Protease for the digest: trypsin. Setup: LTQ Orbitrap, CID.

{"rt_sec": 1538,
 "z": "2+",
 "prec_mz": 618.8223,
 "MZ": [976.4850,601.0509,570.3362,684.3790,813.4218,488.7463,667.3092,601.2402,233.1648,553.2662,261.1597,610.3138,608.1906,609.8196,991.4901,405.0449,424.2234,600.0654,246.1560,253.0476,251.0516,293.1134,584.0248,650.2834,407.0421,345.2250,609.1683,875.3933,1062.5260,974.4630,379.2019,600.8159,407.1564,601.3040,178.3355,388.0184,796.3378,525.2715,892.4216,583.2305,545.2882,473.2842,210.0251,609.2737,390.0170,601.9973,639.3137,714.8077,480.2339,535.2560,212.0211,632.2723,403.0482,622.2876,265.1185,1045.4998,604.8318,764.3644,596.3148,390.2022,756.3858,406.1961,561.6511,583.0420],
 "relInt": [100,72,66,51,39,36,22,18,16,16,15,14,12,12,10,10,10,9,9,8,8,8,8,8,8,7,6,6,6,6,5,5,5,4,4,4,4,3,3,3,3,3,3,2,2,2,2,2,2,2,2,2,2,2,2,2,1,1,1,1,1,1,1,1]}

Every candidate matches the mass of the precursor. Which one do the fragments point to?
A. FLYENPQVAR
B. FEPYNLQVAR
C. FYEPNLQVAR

Answer A: FLYENPQVAR.

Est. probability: 99%
Assignments: 233.1648 a2; 246.1560 y2; 261.1597 b2; 265.1185 int YE-CO; 293.1134 int YE; 345.2250 y3; 406.1961 int LYE; 407.1564 int YEN; 424.2234 b3; 473.2842 y4; 480.2339 y8-NH3++; 488.7463 y8++; 525.2715 a4; 535.2560 b4-H2O; 545.2882 y9++; 553.2662 b4; 570.3362 y5; 609.8196 p-H2O++; 610.3138 p-NH3++; 639.3137 a5; 650.2834 b5-NH3; 667.3092 b5; 684.3790 y6; 764.3644 b6; 813.4218 y7; 875.3933 b7-NH3; 892.4216 b7; 974.4630 b8-NH3; 976.4850 y8; 991.4901 b8; 1045.4998 b9-NH3; 1062.5260 b9